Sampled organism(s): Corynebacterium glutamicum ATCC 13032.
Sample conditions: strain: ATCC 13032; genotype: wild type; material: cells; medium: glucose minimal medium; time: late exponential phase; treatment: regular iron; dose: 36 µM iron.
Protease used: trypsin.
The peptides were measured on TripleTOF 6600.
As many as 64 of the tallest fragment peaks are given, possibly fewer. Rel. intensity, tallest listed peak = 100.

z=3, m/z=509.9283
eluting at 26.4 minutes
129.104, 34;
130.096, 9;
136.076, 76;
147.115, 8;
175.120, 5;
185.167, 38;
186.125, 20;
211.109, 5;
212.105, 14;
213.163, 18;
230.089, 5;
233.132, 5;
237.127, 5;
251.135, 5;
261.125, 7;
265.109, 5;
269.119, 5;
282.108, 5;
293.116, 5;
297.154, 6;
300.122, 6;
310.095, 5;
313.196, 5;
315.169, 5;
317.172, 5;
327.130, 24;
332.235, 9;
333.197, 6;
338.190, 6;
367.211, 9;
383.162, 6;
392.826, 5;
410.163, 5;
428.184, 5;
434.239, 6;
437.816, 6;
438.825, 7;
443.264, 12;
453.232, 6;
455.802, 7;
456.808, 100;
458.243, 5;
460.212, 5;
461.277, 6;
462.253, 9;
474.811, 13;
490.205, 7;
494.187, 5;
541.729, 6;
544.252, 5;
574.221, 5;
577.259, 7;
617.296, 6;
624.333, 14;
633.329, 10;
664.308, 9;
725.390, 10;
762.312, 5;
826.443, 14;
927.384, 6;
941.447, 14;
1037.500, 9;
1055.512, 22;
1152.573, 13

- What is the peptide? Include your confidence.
  VLYPNDTTYEGKK, probability 99%

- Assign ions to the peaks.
  m/z 147.115: y1
m/z 332.235: y3
m/z 461.277: y4
m/z 624.333: y5
m/z 725.390: y6
m/z 826.443: y7
m/z 1055.512: y9
m/z 1152.573: y10
m/z 213.163: b2
m/z 129.104: y1-H2O
m/z 443.264: y4-H2O
m/z 1037.500: y9-H2O
m/z 185.167: a2
m/z 315.169: internal EGK
m/z 428.184: internal PNDT
m/z 136.076: immonium Y

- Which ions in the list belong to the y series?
  y1, y3, y4, y5, y6, y7, y9 and y10.

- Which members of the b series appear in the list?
  b2.

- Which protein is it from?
  Alpha-1,4 glucan phosphorylase (Cgl1308, Q8NQW4), residues 257 to 269.

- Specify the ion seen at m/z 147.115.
  m/z 147.115 is y1: the last residue (K), charge 1+.